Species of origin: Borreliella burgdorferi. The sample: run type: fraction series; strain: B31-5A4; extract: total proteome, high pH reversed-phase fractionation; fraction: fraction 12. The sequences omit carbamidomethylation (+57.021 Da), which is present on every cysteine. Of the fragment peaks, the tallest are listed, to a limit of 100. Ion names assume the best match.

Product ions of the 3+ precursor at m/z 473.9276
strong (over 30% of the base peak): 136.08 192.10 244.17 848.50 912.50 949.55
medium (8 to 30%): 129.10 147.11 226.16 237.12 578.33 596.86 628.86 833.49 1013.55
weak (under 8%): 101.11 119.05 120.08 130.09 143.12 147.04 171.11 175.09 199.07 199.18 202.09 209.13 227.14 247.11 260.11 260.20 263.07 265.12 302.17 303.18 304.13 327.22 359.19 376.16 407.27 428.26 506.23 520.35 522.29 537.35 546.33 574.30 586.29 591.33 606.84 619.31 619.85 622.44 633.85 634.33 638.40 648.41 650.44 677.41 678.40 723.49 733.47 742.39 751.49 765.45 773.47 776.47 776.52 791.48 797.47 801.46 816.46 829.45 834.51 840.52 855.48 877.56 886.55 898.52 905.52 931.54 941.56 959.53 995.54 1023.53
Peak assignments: 147.11: y1, 244.17: y2, 359.19: y3, 506.23: y4, 619.31: y5, 829.45: y7, 578.33: y10++, 628.86: y11++, 265.12: b2, 591.33: b5, 801.46: b7, 129.10: y1-H2O, 130.09: y1-NH3, 226.16: y2-H2O, 227.14: y2-NH3, 765.45: y7-CH4SO, 546.33: y10-CH4SO++, 596.86: y11-CH4SO++, 619.85: y11-H2O++, 247.11: b2-H2O, 304.13: b3-H2O, 574.30: b5-NH3, 522.29: b9-H2O++, 237.12: a2, 773.47: a7, 143.12: internal GI-CO, 171.11: internal GI, 263.07: internal M(+15.99)D, 327.22: internal GIR, 376.16: internal IM(+15.99)D, 428.26: internal TGIR, 586.29: internal PLIM(+15.99)D, 101.11: K immonium, 136.08: Y immonium
Potential peptides: {"YTGIRPLIM(+15.99)DPK": "secure"}
Mods: oxidation on M9 | Calculated mass: 1418.7592 Da | Precursor mass error: +1.3 ppm | Intensity explained: 56%